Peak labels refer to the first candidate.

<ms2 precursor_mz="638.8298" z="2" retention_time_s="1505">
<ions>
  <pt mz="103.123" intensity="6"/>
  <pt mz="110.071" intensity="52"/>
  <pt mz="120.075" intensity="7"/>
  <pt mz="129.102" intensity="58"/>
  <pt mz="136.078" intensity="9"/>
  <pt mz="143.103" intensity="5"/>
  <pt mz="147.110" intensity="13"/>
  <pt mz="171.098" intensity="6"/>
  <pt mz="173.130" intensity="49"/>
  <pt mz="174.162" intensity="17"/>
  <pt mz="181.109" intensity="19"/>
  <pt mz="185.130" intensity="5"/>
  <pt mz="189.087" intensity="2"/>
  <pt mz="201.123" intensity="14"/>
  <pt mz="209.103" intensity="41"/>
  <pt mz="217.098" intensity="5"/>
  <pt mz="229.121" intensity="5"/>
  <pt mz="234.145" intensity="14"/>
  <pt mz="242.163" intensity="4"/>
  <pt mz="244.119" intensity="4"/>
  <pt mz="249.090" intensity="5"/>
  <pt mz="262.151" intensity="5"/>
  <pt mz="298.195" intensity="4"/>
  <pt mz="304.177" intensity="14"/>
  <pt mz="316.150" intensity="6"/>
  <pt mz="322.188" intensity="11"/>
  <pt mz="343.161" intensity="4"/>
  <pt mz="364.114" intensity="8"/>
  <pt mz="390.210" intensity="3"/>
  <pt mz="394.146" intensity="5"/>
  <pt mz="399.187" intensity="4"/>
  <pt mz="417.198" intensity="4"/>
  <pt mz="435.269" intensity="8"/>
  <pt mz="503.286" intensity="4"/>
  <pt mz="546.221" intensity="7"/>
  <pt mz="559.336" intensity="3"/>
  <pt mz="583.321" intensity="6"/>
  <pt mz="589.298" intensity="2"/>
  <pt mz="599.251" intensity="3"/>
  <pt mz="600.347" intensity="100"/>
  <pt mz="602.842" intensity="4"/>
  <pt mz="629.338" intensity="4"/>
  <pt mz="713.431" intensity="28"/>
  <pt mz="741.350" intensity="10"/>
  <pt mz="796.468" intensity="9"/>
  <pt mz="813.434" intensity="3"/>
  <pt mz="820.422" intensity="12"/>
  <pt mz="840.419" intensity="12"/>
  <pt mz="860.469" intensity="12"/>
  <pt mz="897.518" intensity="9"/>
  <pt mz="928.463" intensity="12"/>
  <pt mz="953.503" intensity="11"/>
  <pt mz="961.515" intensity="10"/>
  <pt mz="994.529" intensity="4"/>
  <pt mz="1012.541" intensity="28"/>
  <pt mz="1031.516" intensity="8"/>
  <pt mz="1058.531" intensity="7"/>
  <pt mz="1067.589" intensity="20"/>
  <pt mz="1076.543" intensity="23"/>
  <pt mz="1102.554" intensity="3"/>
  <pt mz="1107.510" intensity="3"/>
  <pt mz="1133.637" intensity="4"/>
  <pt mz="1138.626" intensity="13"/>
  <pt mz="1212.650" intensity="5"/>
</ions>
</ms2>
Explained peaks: 173.13 (a_2+), 201.12 (b_2+), 262.15 (y_2+), 316.15 (b_3+), 390.21 (y_3+), 399.19 (b_4-H2O+), 417.20 (b_4+), 546.22 (b_5-H2O+), 583.32 (y_5-NH3+), 600.35 (y_5+), 713.43 (y_6+), 796.47 (y_7-CH4SO+), 860.47 (y_7+), 897.52 (y_8-CH4SO+), 961.52 (y_8+), 1012.54 (y_9-CH4SO+), 1058.53 (y_9-H2O+), 1076.54 (y_9+), 1102.55 (b_10+)
Peptide candidates:
* SIDTM(ox)IPLQSR (prob. 99%)
Precursor mass error: -3.3 ppm
Explained intensity: 41%
Observed mass: 1275.645 Da

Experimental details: The digestion used trypsin.